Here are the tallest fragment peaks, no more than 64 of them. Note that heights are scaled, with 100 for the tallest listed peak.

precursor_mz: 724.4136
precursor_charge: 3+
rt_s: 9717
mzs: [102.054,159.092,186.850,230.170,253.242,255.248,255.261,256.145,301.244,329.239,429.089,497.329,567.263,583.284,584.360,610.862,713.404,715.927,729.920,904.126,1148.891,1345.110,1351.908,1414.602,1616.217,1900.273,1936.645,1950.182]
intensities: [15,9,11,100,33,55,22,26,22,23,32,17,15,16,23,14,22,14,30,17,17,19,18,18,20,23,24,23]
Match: [TMT6plex]-VPASEPGSFK[TMT6plex]PWALNI (90%)
Modifications: a TMT 6/10/11-plex tag on the N-terminus and a TMT 6/10/11-plex tag on K10; Molecular formula: C97[13C]8H161N21[15N]2O26; Theoretical neutral mass: 2170.2192 Da; Explained intensity: 39%; Cleavages seen: 5 of 15; Order taken from the database: P2-A3, P6-K10, P11-I16
Annotation: 102.054 = imm E, 159.092 = imm W, 230.170 = tag ion, 301.244 = a1+, 329.239 = b1+, 497.329 = b3+, 584.360 = b4+, 713.404 = b5+, 729.920 = b10++

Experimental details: Organism of origin: Cyprinodon variegatus. Conditions of this sample: run type: fraction series; material: liver; sex: male; TMT mix: 5 ethinyl estradiol 100 ng/L pools and 5 solvent control (DMSO) pools; time: 7 days exposure. Enzyme used for proteolysis: trypsin. The data come from LTQ Orbitrap Elite.